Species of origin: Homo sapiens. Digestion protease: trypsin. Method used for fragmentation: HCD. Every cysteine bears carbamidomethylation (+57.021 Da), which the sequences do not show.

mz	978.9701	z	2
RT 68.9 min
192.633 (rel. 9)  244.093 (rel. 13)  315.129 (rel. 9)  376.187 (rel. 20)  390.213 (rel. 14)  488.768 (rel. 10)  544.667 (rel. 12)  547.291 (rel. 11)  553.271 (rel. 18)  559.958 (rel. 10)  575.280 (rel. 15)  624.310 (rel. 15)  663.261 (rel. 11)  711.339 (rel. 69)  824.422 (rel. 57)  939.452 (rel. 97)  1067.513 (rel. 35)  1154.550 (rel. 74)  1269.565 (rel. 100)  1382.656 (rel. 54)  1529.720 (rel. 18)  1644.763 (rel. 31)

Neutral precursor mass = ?
1955.926 Da, which is the difference m/z − 1.00728 multiplied by 2.

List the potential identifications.
LAQDFLDSQN(deam)LSAYNTR
Conf.: 99%

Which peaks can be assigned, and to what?
244.09 [QD internal] | 315.13 [AQD internal] | 376.19 [DFL internal] | 390.21 [y3] | 547.29 [a5] | 553.27 [y4] | 575.28 [b5] | 624.31 [y5] | 711.34 [y6] | 824.42 [y7] | 939.45 [y8] | 1067.51 [y9] | 1154.55 [y10] | 1269.57 [y11] | 1382.66 [y12] | 1529.72 [y13] | 1644.76 [y14]

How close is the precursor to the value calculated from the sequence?
Since the calculated m/z is 978.9685, the error works out to +1.6 ppm.

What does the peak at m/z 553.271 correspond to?
The ion y4 gives the peak at m/z 553.271; it corresponds to the last 4 residues (YNTR), charge 1+.

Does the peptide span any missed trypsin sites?
No missed sites.